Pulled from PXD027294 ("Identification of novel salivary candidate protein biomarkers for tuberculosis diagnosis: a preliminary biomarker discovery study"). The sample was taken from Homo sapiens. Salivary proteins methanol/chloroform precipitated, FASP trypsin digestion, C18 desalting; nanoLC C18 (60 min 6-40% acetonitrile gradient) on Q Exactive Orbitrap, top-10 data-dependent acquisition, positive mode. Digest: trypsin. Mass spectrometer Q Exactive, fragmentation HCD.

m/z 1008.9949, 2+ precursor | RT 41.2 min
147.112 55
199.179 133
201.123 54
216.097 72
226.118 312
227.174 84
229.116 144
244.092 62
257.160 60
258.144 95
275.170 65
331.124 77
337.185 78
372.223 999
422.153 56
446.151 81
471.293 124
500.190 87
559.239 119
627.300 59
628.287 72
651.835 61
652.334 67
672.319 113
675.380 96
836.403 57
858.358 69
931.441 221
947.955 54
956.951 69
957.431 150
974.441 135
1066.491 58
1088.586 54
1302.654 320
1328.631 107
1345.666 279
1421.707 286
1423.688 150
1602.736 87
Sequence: ILDSNEPC[+57.0215]GGQK[+43.0058]GFVPQK [40%]
Neutral mass: 2015.975 Da
What each peak is:
147.112: y1
199.179: a2
201.123: int. LD-CO
216.097: int. NE-CO
226.118: int. PQ
227.174: b2
229.116: int. LD
244.092: int. NE
257.160: y2-H2O
258.144: y2-NH3
275.170: y2
331.124: int. SNE
372.223: y3
446.151: int. DSNE
471.293: y4
500.190: int. PC[+57.0215]GGQ
672.319: b6
675.380: y6
1088.586: y10
1328.631: y12-NH3
1345.666: y12